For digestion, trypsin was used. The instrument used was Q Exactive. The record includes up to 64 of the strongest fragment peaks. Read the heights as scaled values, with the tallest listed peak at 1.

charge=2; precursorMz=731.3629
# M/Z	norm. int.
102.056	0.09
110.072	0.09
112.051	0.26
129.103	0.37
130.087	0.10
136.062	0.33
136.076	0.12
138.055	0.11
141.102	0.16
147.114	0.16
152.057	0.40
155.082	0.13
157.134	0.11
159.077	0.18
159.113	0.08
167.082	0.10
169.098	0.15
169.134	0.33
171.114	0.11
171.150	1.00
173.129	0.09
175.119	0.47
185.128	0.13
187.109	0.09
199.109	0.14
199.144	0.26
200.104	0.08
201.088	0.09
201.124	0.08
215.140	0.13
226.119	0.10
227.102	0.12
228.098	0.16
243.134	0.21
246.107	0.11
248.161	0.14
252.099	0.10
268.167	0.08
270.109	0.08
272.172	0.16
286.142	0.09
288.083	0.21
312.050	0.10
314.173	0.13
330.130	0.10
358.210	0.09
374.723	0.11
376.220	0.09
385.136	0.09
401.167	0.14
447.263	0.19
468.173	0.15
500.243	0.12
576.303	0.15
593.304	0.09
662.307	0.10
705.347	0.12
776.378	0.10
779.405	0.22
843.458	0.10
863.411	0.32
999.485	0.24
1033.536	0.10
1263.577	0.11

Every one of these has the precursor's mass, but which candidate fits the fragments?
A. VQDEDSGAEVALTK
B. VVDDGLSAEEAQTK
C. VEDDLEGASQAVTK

Result: B, VVDDGLSAEEAQTK. A count of matched b and y ions gives 2 for A, 12 for B and 2 for C.

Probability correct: 90%
Fragment annotation: {"147.114": "y1", "248.161": "y2", "376.220": "y3", "447.263": "y4", "576.303": "y5", "705.347": "y6", "776.378": "y7", "863.411": "y8", "1033.536": "y10", "1263.577": "y12", "199.144": "b2", "314.173": "b3", "129.103": "y1-H2O", "130.087": "y1-NH3", "358.210": "y3-H2O", "171.150": "a2", "286.142": "DGL internal", "288.083": "DDG internal", "330.130": "VDD internal", "401.167": "DDGL internal", "102.056": "imm(E)"}